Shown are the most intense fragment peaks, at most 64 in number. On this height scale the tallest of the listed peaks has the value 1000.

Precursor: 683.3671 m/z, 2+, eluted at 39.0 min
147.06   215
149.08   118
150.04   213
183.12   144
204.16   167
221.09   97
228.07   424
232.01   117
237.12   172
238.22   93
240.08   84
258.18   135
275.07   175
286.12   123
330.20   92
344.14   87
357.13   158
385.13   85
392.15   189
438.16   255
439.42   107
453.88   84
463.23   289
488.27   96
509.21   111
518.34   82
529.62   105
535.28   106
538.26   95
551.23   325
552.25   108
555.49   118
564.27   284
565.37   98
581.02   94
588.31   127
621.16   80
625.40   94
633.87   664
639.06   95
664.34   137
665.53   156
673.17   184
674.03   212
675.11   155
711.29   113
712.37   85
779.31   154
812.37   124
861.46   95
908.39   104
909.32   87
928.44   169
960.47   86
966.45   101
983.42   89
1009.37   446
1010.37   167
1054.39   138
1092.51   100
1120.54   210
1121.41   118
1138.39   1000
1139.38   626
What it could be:
  VKETEDILYQK | very strong
Modified residues: none; Calculated monoisotopic mass: 1364.7187 Da; Precursor mass error: +0.7 ppm; Matched intensity: 46%; Backbone bonds with an ion: 10 of 10; From protein: Serine--tRNA ligase (serS, D6GTM0)
Matched peaks:
147.06   215 [y1]
149.08   118 [n/a]
150.04   213 [n/a]
183.12   144 [n/a]
204.16   167 [n/a]
221.09   97 [n/a]
228.07   424 [b2]
232.01   117 [n/a]
237.12   172 [n/a]
238.22   93 [n/a]
240.08   84 [n/a]
258.18   135 [n/a]
275.07   175 [y2]
286.12   123 [n/a]
330.20   92 [n/a]
344.14   87 [n/a]
357.13   158 [b3]
385.13   85 [n/a]
392.15   189 [n/a]
438.16   255 [y3]
439.42   107 [n/a]
453.88   84 [n/a]
463.23   289 [n/a]
488.27   96 [n/a]
509.21   111 [n/a]
518.34   82 [n/a]
529.62   105 [n/a]
535.28   106 [n/a]
538.26   95 [n/a]
551.23   325 [y4]
552.25   108 [y4 isotope]
555.49   118 [n/a]
564.27   284 [n/a]
565.37   98 [n/a]
581.02   94 [n/a]
588.31   127 [n/a]
621.16   80 [n/a]
625.40   94 [n/a]
633.87   664 [y10++]
639.06   95 [n/a]
664.34   137 [y5]
665.53   156 [n/a]
673.17   184 [n/a]
674.03   212 [n/a]
675.11   155 [n/a]
711.29   113 [n/a]
712.37   85 [n/a]
779.31   154 [y6]
812.37   124 [n/a]
861.46   95 [n/a]
908.39   104 [y7]
909.32   87 [n/a]
928.44   169 [b8]
960.47   86 [n/a]
966.45   101 [n/a]
983.42   89 [n/a]
1009.37   446 [y8]
1010.37   167 [y8 isotope]
1054.39   138 [n/a]
1092.51   100 [n/a]
1120.54   210 [n/a]
1121.41   118 [n/a]
1138.39   1000 [y9]
1139.38   626 [y9 isotope]

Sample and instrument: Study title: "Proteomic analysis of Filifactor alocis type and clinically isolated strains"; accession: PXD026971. The sample was taken from Filifactor alocis. The study compares the whole proteomes of a Filifactor alocis reference strain and nine clinical oral isolates by label-free quantification, in triplicate cultures per strain. Strains carrying the RTX toxin gene ftxA are compared with strains lacking it. Conditions of this sample: material: cells; medium: fastidious anaerobe agar; time: 3 days; extract: tryptic digest (PreOmics iST). Proteolysis: trypsin. Measured on Orbitrap Fusion (HCD). Fragment masses are of low resolution, good to about 0.5 m/z.